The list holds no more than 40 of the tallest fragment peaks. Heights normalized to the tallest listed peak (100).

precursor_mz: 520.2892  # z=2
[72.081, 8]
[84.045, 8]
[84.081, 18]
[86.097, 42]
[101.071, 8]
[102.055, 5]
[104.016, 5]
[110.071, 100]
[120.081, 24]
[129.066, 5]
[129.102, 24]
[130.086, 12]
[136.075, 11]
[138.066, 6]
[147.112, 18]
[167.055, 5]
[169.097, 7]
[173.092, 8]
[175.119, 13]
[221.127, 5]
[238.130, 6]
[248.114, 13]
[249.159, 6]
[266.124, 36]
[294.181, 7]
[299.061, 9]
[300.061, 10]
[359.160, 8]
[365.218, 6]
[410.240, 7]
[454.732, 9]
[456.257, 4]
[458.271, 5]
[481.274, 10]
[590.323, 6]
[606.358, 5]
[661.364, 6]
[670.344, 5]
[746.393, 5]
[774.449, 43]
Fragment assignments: 84.05 imm Q-NH3, 84.08 imm K-NH3, 86.10 imm L/I, 101.07 a2, 110.07 imm H, 120.08 imm F, 129.07 b2, 129.10 y1-H2O, 130.09 y1-NH3, 147.11 y1, 169.10 int PA, 238.13 a3, 248.11 b3-H2O, 266.12 b3, 294.18 y2, 365.22 y3, 410.24 int PALQ, 456.26 y8++, 481.27 int PALQA, 606.36 y5, 746.39 b8, 774.45 y7
Leading candidate: AGHPALQAFK (prob. 99%)
Chemical formula: C48H74N14O12 | Calculated monoisotopic mass: 1038.5611 Da | From protein: Villin-like protein (Vill, Q91YD6) | Protein's organism: Mus musculus

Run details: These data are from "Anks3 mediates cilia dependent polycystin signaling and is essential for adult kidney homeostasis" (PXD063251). Sample origin: Mus musculus. Anti-Anks3 immunoprecipitation with Protein G magnetic beads; SDS-PAGE, 75 kDa band excised, in-gel reduction, alkylation and trypsin digestion; nanoACQUITY C18 nanoLC, Orbitrap HCD MS/MS, label-free quantitation, triplicate injections. Conditions of this sample: strain: Pkd1 flox/flox; Pax8rtTA; TetOCre; material: primary kidney cell culture; extract: anti-Anks3 immunoprecipitate, 75 kDa gel band. Proteolysis was carried out with trypsin. MS used: Q Exactive Plus.